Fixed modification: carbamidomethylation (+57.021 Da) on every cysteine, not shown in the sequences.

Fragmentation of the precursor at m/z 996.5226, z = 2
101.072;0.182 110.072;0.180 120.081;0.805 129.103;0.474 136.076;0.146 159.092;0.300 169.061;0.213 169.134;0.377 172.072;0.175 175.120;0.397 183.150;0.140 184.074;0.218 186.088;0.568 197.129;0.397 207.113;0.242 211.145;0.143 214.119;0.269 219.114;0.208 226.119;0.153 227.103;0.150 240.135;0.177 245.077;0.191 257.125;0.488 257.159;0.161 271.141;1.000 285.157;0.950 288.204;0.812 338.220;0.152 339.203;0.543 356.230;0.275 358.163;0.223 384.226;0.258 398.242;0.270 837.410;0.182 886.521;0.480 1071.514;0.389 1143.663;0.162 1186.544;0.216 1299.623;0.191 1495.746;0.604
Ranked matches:
  VNGLLPVIDSFGFETDLR (very strong, 99%)
Modified residues: none | Formula: C91H142N22O28 | Precursor mass error: -2.9 ppm | Intensity explained: 49% | Backbone bonds with an ion: 10 of 17 | Protein match: U5 small nuclear ribonucleoprotein component (NCU02572, Q7SHP3) | Protein positions: 886-903 | Precursor neutral mass: 1991.031 Da
Annotated peaks: 120.081 immonium F; 175.120 y1+; 214.119 b2+; 271.141 b3+; 285.157 NGL internal; 288.204 y2+; 356.230 a4+; 384.226 b4+; 398.242 NGLL internal; 837.410 y7+; 1071.514 y9+; 1186.544 y10+; 1299.623 y11+; 1495.746 y13+

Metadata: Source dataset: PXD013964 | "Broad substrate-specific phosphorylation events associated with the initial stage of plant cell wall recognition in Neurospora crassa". This sample is of Neurospora crassa origin. Sample details: strain: FGSC 2489; genotype: wild type; medium: Vogel's salts, pre-grown on 2% sucrose; treatment: cellobiose; dose: 0.5%; time: 2 minute. The proteins had been digested by trypsin. Instrument: Q Exactive.